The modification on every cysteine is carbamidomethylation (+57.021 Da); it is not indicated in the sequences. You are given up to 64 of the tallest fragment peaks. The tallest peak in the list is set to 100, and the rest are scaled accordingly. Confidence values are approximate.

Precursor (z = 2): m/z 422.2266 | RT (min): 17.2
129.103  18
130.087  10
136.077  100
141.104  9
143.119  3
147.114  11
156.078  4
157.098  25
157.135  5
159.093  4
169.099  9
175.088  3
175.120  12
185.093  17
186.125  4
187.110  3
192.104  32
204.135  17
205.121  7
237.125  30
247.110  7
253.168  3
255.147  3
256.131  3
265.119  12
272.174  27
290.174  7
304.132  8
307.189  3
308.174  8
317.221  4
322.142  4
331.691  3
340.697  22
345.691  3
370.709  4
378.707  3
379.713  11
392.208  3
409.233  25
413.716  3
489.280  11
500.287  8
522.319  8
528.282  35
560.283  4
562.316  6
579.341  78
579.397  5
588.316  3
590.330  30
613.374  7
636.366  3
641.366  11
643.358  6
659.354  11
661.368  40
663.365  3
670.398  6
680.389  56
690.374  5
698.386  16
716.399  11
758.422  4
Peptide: YTGLHPR
ID confidence: confident, 99%
Other contenders: -
PTMs: none; Error: -1.5 ppm; Intensity explained: 49%; Cleavages seen: 6 of 6; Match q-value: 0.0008; From protein: Golgi to ER traffic protein 4 homolog (LOC113492173, A0A7E5VAL3); Location: 204-210; Organism: Trichoplusia ni
What each peak is: 136.077 is Imm-Y | 175.120 is y1 | 237.125 is a2 | 247.110 is b2-H2O | 255.147 is y2-NH3 | 265.119 is b2 | 272.174 is y2 | 290.174 is y5^2+ | 304.132 is b3-H2O | 308.174 is int(GLH) | 322.142 is b3 | 331.691 is y6-H2O^2+ | 340.697 is y6^2+ | 392.208 is y3-NH3 | 409.233 is y3 | 413.716 is parent-NH3^2+ | 522.319 is y4 | 562.316 is y5-NH3 | 579.341 is y5 | 663.365 is y6-NH3 | 680.389 is y6

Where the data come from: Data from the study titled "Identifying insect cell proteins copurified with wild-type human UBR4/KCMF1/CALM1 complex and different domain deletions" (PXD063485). The sample was taken from Trichoplusia ni. Sample conditions: strain: High Five cells; material: purified recombinant human UBR4/KCMF1/CALM1 complex with copurified insect proteins; extract: HisTrap affinity and size-exclusion purification. Proteolytic enzyme: trypsin. The instrument was Orbitrap Exploris 480, and the fragmentation method was HCD.